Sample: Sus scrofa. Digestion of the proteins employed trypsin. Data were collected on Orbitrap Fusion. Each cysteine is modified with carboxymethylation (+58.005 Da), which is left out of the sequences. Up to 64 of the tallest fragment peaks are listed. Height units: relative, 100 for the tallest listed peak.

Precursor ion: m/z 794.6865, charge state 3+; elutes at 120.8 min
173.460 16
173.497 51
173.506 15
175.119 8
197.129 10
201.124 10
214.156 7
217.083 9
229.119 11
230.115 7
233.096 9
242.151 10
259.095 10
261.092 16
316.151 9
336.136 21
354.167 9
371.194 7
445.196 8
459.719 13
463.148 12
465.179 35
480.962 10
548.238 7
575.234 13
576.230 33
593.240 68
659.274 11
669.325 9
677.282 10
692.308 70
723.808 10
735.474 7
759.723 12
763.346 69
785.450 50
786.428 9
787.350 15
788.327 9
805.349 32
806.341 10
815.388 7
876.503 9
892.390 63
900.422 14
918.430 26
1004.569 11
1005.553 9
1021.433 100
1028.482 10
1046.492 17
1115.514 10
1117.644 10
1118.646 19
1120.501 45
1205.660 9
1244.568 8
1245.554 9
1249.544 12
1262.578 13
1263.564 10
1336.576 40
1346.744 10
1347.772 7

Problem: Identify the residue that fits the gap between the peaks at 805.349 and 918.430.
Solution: Spacing 113.081 -> leucine or isoleucine (L/I), residue mass 113.084.

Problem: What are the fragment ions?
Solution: {"y1 +R": 175.119, "y2 +C": 336.136, "y3 +E": 465.179, "y3^2+": 233.096, "y4 +Q": 593.240, "y5 +V": 692.308, "y6 +A": 763.346, "y7 +E": 892.390, "y8 +E": 1021.433, "y9 +V": 1120.501, "y10 +E": 1249.544, "y11 +S": 1336.576, "b2 +ME": 261.092, "b4 +SD": 463.148, "b6 +LT": 677.282, "b7 +Q": 805.349, "b8 +L": 918.430, "b9 +Q": 1046.492, "y4-H2O": 575.234, "b6-H2O": 659.274, "b8-H2O": 900.422, "b9-H2O": 1028.482, "b10-H2O": 1115.514, "int. DL-CO": 201.124, "int. QL-CO": 214.156, "int. ES": 217.083, "int. DL": 229.119, "int. TQ": 230.115, "int. QL": 242.151, "int. EE": 259.095, "int. SDL": 316.151, "int. ESDL": 445.196}

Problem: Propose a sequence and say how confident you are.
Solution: MESDLTQLQSEVEEAVQECR - 0.99

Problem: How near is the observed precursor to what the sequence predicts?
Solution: With a calculated m/z of 794.6860, the error comes to +0.6 ppm.

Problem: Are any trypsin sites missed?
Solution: No missed sites.

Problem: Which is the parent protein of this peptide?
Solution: Myosin-6 (LOC100736765, A0A8D1WLE4), residues 1848 to 1867 (not unique: other genes encoding it, 15).